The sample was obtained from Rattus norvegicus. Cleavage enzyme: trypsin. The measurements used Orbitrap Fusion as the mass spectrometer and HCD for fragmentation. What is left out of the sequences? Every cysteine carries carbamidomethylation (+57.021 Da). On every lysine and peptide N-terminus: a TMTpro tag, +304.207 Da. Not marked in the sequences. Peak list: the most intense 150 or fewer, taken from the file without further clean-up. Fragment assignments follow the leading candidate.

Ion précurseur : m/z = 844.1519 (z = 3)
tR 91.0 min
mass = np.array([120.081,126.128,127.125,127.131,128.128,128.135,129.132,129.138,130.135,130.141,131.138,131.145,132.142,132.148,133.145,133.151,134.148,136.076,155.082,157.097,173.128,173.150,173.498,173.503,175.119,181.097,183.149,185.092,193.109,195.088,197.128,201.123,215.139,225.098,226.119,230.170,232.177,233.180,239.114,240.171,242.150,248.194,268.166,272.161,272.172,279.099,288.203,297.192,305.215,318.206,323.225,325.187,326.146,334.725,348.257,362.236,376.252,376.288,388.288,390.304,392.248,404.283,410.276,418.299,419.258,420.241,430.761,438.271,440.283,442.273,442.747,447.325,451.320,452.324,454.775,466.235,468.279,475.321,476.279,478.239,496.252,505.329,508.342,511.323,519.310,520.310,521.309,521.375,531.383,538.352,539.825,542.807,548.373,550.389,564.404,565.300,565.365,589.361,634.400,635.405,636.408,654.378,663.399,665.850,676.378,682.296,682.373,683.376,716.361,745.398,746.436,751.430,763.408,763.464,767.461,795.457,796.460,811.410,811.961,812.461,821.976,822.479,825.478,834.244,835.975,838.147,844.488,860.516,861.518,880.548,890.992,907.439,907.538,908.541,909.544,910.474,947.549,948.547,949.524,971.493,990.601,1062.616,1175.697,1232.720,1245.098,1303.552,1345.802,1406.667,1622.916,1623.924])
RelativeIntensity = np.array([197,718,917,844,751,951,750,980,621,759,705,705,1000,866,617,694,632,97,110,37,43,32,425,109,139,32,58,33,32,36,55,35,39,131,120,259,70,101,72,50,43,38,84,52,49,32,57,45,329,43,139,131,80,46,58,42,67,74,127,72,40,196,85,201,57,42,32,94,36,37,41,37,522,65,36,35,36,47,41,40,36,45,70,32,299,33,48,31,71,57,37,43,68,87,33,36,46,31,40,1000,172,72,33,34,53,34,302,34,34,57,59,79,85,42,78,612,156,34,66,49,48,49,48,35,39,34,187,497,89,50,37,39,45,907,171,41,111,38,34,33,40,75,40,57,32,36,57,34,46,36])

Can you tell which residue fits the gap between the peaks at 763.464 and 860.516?
For a gap of 97.052, the match is proline (P), with residue mass 97.053.

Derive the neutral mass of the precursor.
2529.434 Da. Working: subtract the proton mass 1.00728 from the m/z, then multiply by 3.

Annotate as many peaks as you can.
451.32 y1+ | 538.35 y2+ | 635.41 y3+ | 318.21 y3++ | 763.46 y4+ | 860.52 y5+ | 430.76 y5++ | 947.55 y6+ | 542.81 y7++ | 1622.92 y13+ | 811.96 y13++ | 404.28 b1+ | 519.31 b2+ | 682.37 b3+ | 795.46 b4+ | 908.54 b5+ | 1062.62 b7+ | 1175.70 b8+ | 1232.72 b9+ | 1345.80 b10+ | 835.98 b13++ | 746.44 y4-NH3+ | 376.29 a1+ | 654.38 a3+ | 767.46 a4+ | 880.55 a5+ | 838.15 precursor-H2O+++ | 155.08 internal-PG | 157.10 internal-SP-CO | 185.09 internal-SP | 197.13 internal-LT-H2O | 215.14 internal-LT | 225.10 internal-HS | 226.12 internal-PQ | 239.11 internal-TH | 268.17 internal-LPG | 272.16 internal-GLT | 279.10 internal-DY | 325.19 internal-PGLG | 326.15 internal-THS | 438.27 internal-PGLGL | 136.08 immonium Y | 305.22 intact tag | 126.13 reporter ion | 127.13 reporter ion | 127.13 reporter ion | 128.13 reporter ion | 128.14 reporter ion | 129.13 reporter ion | 129.14 reporter ion | 130.14 reporter ion | 130.14 reporter ion | 131.14 reporter ion | 131.15 reporter ion | 132.14 reporter ion | 132.15 reporter ion | 133.15 reporter ion | 133.15 reporter ion | 134.15 reporter ion | 452.32 y1+ M+1 | 520.31 b2+ M+1 | 636.41 y3+ M+1 | 683.38 b3+ M+1 | 796.46 b4+ M+1 | 812.46 y13++ M+1 | 861.52 y5+ M+1 | 909.54 b5+ M+1 | 948.55 y6+ M+1 | 1623.92 y13+ M+1

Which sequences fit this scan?
VDYLLPGLGLTHSPQPSK - 99%

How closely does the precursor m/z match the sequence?
From the calculated m/z, 844.1557, an error of -4.5 ppm follows.

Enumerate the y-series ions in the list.
y1, y2, y3, y4, y5, y6, y7 and y13.

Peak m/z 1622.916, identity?
What appears at m/z 1622.916 is y13+, namely the last 13 residues (PGLGLTHSPQPSK), charge 1+.